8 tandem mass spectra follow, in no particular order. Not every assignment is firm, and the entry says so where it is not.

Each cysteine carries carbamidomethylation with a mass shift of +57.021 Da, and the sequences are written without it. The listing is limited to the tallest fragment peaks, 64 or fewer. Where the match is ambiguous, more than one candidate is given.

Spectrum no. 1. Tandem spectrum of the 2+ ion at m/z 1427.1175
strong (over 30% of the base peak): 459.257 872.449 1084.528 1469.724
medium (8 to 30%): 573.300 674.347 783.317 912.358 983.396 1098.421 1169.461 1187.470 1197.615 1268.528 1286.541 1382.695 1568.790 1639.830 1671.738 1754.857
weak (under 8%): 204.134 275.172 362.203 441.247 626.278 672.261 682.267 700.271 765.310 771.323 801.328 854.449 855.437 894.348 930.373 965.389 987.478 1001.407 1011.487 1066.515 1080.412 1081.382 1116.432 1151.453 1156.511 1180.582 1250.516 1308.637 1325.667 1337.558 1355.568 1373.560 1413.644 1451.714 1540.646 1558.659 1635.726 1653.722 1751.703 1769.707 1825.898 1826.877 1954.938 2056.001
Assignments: 204.13 is y2; 275.17 is y3; 362.20 is y4; 441.25 is y5-H2O; 459.26 is y5; 573.30 is y6; 626.28 is int. PDPTTN; 674.35 is y7; 801.33 is b8-H3PO4; 872.45 is y9; 930.37 is b9-H3PO4; 987.48 is y10; 1001.41 is b10-H3PO4; 1066.52 is y11-H2O; 1081.38 is b10-H2O; 1084.53 is y11; 1116.43 is b11-H3PO4; 1180.58 is y12-NH3; 1187.47 is b12-H3PO4; 1197.62 is y12; 1286.54 is b13-H3PO4; 1308.64 is y13-NH3; 1325.67 is y13; 1373.56 is b14-H3PO4; 1382.70 is y14; 1451.71 is y15-H2O; 1469.72 is y15; 1558.66 is b16-H3PO4; 1568.79 is y16; 1639.83 is y17; 1671.74 is b17-H3PO4; 1751.70 is b17-H2O; 1754.86 is y18; 1769.71 is b17; 1825.90 is y19; 1954.94 is y20; 2056.00 is y21
Candidates, best first: {"EEGS[+79.9663]LSDTEADAVSGQLPDPTTNPSAGK": "45%", "EEGSLS[+79.9663]DTEADAVSGQLPDPTTNPSAGK": "45%"}
Same sequence; the site is what is uncertain.

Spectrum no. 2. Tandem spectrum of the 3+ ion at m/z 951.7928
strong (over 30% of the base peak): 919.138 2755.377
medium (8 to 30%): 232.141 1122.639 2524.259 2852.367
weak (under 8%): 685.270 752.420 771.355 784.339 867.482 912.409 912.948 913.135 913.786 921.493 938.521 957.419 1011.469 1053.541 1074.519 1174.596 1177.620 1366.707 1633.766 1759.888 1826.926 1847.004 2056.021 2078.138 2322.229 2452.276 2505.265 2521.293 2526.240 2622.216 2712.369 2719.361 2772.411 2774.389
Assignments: 232.14 is y2; 919.14 is precursor-H3PO4 3+; 921.49 is y8-NH3; 938.52 is y8; 1122.64 is y10; 1366.71 is y12; 1633.77 is b14-H3PO4; 2078.14 is y18; 2452.28 is y21; 2521.29 is y22-H2O; 2524.26 is b22-H3PO4; 2622.22 is b22
Candidates, best first: {"S[+79.9663]FSMQDLTLIRDEDALPLQRPDGR": "60%", "SFS[+79.9663]MQDLTLIRDEDALPLQRPDGR": "30%"}
Same sequence; the site is what is uncertain.

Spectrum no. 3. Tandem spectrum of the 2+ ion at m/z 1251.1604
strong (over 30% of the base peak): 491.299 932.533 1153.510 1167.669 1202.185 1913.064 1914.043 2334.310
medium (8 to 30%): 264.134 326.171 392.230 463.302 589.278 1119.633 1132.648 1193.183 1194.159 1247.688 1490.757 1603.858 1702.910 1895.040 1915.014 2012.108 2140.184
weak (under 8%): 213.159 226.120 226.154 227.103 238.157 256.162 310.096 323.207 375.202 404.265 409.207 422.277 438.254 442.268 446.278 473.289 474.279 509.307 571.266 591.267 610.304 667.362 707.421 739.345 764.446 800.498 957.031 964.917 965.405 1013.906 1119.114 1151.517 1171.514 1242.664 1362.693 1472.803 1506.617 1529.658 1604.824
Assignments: 213.16 is int. IV; 226.12 is int. PQ; 226.15 is int. PK; 264.13 is b3-H3PO4; 323.21 is int. PPK; 392.23 is b4-H3PO4; 422.28 is int. PPKV; 491.30 is b5-H3PO4; 571.27 is b5-H2O; 589.28 is b5; 707.42 is y6; 764.45 is y7; 800.50 is b8-H3PO4; 932.53 is y9; 957.03 is y18 2+; 1132.65 is y11; 1167.67 is y22 2+; 1202.19 is precursor-H3PO4 2+; 1242.66 is precursor-NH3 2+; 1247.69 is y12; 1362.69 is y13; 1490.76 is y14; 1603.86 is y15; 1702.91 is y16; 1895.04 is y18-H2O; 1913.06 is y18; 2012.11 is y19; 2140.18 is y20; 2334.31 is y22
Candidates, best first: {"S[+79.9663]PPKVPIVIQDDSLPAGPPPQIR": "99%"}
Cleavages seen: 13 of 22
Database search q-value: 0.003

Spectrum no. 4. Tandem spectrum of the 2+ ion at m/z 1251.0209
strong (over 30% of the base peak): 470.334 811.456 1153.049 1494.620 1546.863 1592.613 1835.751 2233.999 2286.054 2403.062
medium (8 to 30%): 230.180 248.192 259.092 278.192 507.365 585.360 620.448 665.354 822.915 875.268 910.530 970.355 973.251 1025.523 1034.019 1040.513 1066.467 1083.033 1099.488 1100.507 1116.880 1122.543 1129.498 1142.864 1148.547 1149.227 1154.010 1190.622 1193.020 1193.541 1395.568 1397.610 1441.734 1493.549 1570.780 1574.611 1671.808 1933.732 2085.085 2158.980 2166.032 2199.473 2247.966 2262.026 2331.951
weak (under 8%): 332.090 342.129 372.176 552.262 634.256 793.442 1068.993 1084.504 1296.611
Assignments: 342.13 is int. PED; 470.33 is y4; 552.26 is int. PEDPL; 585.36 is y5; 665.35 is int. PEDPLL; 793.44 is y7-H2O; 811.46 is y7; 910.53 is y8; 1068.99 is y20-H3PO4 2+; 1441.73 is y13; 1493.55 is b14-H3PO4; 1570.78 is y14; 1592.61 is b15-H3PO4; 1671.81 is y15; 1933.73 is b18-H3PO4
Candidates, best first: {"VS[+79.9663]GDS[+79.9663]SHTETTAEEVPEDPLLK": "30%", "VS[+79.9663]GDSS[+79.9663]HTETTAEEVPEDPLLK": "25%", "VSGDS[+79.9663]S[+79.9663]HTETTAEEVPEDPLLK": "20%"}
Same sequence; the site is what is uncertain.

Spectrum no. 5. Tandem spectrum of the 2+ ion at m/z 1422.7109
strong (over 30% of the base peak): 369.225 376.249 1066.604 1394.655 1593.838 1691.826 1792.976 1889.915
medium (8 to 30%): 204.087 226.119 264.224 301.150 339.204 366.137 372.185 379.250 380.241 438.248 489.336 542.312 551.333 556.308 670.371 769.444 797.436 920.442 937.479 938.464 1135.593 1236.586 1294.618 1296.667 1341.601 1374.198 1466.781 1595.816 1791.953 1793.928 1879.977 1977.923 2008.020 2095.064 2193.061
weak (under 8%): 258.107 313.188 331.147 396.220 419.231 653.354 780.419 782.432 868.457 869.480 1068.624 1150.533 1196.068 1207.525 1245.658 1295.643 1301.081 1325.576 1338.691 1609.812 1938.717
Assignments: 369.23 is y3; 396.22 is int. GPLQ; 438.25 is y4-H3PO4; 551.33 is y5-H3PO4; 653.35 is b7; 797.44 is y16-H3PO4 2+; 868.46 is b10; 937.48 is b11-H2O; 938.46 is b11-NH3; 1236.59 is y11; 1296.67 is y13-H3PO4; 1394.66 is y13; 1593.84 is y16-H3PO4; 1691.83 is y16; 1791.95 is y18-H3PO4; 1889.92 is y18
Candidates, best first: {"ASVGPLQSGASPTPSISASASTLQLS[+79.9663]PPR": "90%"}
Cleavages seen: 7 of 28

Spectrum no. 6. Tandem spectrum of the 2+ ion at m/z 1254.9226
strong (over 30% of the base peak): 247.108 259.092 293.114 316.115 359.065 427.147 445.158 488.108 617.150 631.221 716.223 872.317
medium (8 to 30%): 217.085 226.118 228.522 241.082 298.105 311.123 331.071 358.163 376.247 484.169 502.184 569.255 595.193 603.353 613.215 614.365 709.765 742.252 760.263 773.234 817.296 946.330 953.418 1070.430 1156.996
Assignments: 241.08 is int. EE-H2O; 259.09 is int. EE; 293.11 is y2-H2O; 298.11 is int. EGE-H2O; 311.12 is y2; 316.12 is int. EGE; 331.07 is a2; 358.16 is int. EEV; 359.07 is b2; 445.16 is int. EGEE; 488.11 is b3; 617.15 is b4; 716.22 is b5; 773.23 is b6; 872.32 is b7
Candidates, best first: {"DY[+79.9663]EEVGVDS[+79.9663]VEGEGEEEGEEY": "90%"}
Cleavages seen: 7 of 20
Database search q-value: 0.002

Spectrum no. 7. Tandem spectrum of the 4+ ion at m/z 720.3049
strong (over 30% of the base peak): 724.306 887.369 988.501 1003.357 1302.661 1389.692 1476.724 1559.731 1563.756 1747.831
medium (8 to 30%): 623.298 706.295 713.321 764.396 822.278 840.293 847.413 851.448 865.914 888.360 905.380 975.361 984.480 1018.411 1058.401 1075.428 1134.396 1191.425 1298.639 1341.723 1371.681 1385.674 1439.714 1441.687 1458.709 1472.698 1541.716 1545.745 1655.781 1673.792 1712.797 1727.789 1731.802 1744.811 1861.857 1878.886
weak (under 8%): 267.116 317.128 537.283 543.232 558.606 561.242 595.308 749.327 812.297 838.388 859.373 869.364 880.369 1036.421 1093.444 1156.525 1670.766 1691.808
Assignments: 317.13 is int. MGQ; 749.33 is int. PHSTYY; 812.30 is a7; 822.28 is b7-H2O; 840.29 is b7; 847.41 is y7; 905.38 is b8-H3PO4; 975.36 is a8; 984.48 is y8; 1003.36 is b8; 1036.42 is b9-H3PO4; 1093.44 is b10-H3PO4; 1134.40 is b9; 1191.43 is b10; 1298.64 is y12; 1385.67 is y13; 1472.70 is y14; 1541.72 is y15-H2O; 1559.73 is y15; 1670.77 is y16-NH3; 1727.79 is y17-NH3; 1744.81 is y17
Candidates, best first: {"SS[+79.9663]PHSTYYMGQSSSGGSIHSNLEQEK": "55%", "SSPHS[+79.9663]TYYMGQSSSGGSIHSNLEQEK": "20%", "S[+79.9663]SPHSTYYMGQSSSGGSIHSNLEQEK": "10%"}
Same sequence; the site is what is uncertain.

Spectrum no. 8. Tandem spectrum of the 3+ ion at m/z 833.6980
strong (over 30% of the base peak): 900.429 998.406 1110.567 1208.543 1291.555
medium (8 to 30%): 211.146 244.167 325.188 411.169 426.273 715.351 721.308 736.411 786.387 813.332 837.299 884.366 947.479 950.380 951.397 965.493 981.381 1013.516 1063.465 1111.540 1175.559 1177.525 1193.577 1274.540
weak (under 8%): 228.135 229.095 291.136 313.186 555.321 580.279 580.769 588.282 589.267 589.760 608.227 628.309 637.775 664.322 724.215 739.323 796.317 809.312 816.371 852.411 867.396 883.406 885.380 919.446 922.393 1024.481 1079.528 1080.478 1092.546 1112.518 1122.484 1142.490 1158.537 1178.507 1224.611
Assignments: 211.15 is int. PI; 228.14 is int. IN; 229.10 is int. NN; 244.17 is y2; 313.19 is y3-H3PO4; 325.19 is int. NPI; 411.17 is y3; 426.27 is y4-H3PO4; 555.32 is y5-H3PO4; 589.27 is b10 2+; 637.78 is b11-NH3 2+; 715.35 is y6-H3PO4; 724.22 is b6; 739.32 is b7-H3PO4; 786.39 is y7-H3PO4; 813.33 is y6; 837.30 is b7; 852.41 is b8-H3PO4; 884.37 is y7; 900.43 is y8-H3PO4; 922.39 is a8; 950.38 is b8; 965.49 is b9-H3PO4; 981.38 is y8-NH3; 998.41 is y8; 1013.52 is y9-H3PO4; 1063.47 is b9; 1079.53 is b10-H3PO4; 1110.57 is y10-H3PO4; 1177.53 is b10; 1193.58 is b11-H3PO4; 1208.54 is y10; 1224.61 is y11-H3PO4; 1274.54 is b11-NH3; 1291.56 is b11
Candidates, best first: {"TS[+79.9663]SACHILINNPINACELS[+79.9663]PK": "45%", "TSS[+79.9663]ACHILINNPINACELS[+79.9663]PK": "35%", "T[+79.9663]SSACHILINNPINACELS[+79.9663]PK": "20%"}
Same sequence; the site is what is uncertain.

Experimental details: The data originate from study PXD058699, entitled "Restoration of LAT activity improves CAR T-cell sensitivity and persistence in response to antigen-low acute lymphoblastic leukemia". The sample under study is from Homo sapiens. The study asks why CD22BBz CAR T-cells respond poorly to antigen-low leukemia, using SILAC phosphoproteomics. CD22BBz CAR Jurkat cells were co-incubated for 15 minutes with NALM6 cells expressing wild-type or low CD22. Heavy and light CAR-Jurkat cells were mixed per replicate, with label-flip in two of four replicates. Digestion: trypsin. Run on Q Exactive HF-X. Where isotope peaks gave a fragment's charge, it was converted to its singly charged m/z.